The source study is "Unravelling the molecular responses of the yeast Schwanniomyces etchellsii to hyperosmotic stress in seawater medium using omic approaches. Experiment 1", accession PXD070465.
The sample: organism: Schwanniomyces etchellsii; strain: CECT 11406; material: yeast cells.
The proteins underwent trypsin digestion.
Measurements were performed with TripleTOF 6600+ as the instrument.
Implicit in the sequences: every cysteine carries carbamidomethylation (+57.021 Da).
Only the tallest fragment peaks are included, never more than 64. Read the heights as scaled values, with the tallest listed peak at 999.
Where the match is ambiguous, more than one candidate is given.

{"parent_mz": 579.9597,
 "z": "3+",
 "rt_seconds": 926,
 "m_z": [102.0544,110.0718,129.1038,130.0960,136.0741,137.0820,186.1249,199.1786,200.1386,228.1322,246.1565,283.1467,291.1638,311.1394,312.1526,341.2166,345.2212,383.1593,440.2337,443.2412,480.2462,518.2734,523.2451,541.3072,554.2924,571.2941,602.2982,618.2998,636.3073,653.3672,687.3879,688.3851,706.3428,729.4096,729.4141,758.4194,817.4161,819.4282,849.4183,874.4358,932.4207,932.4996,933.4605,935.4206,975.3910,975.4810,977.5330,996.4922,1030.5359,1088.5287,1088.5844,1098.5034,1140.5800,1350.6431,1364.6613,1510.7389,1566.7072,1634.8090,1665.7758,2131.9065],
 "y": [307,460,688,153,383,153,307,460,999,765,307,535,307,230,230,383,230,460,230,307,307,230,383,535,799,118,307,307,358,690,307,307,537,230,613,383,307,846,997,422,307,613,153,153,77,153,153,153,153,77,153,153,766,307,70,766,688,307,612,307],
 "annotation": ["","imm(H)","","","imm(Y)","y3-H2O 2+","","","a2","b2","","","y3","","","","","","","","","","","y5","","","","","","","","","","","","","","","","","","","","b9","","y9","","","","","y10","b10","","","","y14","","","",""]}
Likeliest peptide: NLNGHNIGDYVIHSGK
Certainty: 0.90
Modified residues: none
Calculated monoisotopic mass: 1736.8594 Da
Precursor mass error: -1.2 ppm
Explained intensity: 22%
Bond coverage: 7 of 15
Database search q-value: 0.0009
Neutral mass: 1736.857 Da
Order not shown by the fragments: N1-L2, N3-N6, G8-D9, I12-H13, S14-K16